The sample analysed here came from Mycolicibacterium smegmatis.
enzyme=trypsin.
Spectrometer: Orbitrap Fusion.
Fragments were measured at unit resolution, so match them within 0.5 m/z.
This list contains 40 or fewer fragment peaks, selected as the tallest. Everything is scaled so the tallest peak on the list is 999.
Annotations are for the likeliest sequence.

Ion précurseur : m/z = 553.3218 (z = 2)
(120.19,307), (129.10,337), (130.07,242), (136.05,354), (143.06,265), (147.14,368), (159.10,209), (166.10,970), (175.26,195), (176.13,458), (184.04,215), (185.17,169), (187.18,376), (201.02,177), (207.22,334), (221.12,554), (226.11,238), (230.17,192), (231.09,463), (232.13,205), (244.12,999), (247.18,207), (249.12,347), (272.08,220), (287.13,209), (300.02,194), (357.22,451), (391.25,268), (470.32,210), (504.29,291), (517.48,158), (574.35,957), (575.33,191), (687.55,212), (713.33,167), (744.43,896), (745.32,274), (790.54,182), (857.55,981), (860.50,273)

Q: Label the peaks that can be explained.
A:
mz,ion
175.26,y1 +R
517.48,y4 +TQI
574.35,y5 +G
687.55,y6 +L
744.43,y7 +G
857.55,y8 +L
249.12,b2 +FT
231.09,b2-H2O
221.12,a2
391.25,a4
504.29,a5
575.33,y5 M+1
745.32,y7 M+1

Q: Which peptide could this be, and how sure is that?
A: FTLGLGTQIR (confidence 0.99)

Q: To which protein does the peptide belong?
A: Oxidoreductase/luciferase-like protein (MSMEI_1991, I7FZA3), residues 89 to 98; the same sequence is also encoded elsewhere (other genes: 1).

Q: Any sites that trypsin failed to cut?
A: Zero missed sites.